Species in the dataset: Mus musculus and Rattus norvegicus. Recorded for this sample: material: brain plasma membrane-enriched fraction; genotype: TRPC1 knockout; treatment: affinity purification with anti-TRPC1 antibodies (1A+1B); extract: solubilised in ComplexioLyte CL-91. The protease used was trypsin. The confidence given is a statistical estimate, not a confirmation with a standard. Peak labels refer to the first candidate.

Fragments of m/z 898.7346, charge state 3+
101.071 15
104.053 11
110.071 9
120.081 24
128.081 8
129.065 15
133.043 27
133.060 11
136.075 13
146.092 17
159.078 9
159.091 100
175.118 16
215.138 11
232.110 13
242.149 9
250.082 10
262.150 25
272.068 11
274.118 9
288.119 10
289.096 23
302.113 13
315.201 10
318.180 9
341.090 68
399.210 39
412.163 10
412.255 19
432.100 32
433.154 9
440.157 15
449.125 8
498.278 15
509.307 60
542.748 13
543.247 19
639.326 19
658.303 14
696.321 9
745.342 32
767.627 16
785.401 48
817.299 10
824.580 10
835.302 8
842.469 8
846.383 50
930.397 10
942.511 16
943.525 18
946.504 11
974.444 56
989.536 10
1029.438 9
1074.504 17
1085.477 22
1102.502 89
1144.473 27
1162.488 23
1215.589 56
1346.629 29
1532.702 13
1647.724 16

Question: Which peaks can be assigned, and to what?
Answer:
175.118	y1 +R
262.150	y2 +S
399.210	y3 +H
498.278	y4 +V
658.303	y5 +C[Carbamidomethyl]
745.342	y6 +S
846.383	y7 +T
974.444	y8 +Q
1102.502	y9 +Q
1215.589	y10 +I
1346.629	y11 +M
1532.702	y12 +W
1647.724	y13 +D
289.096	b2 +QC[Carbamidomethyl]
449.125	b3 +C[Carbamidomethyl]
835.302	b7
1162.488	b10 +LVD
1085.477	y9-NH3
542.748	y9-H2O²⁺
543.247	y9-NH3²⁺
272.068	b2-NH3
432.100	b3-NH3
817.299	b7-H2O
1029.438	b9-H2O
1144.473	b10-H2O
101.071	a1
159.078	internal GT
242.149	internal IQ
274.118	internal DW-CO
288.119	internal GTE
302.113	internal DW
433.154	internal DWM
104.053	imm(M)
110.071	imm(H)
133.043	imm(C(cam))
159.091	imm(W)

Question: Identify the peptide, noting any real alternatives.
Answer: QC[Carbamidomethyl]C[Carbamidomethyl]VGTELVDWMIQQTSC[Carbamidomethyl]VHSR (99%)

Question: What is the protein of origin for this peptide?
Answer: Rap guanine nucleotide exchange factor 4 (Rapgef4, Q9EQZ6, Mus musculus), residues 234 to 255; the same sequence is also encoded elsewhere (other genes: 1).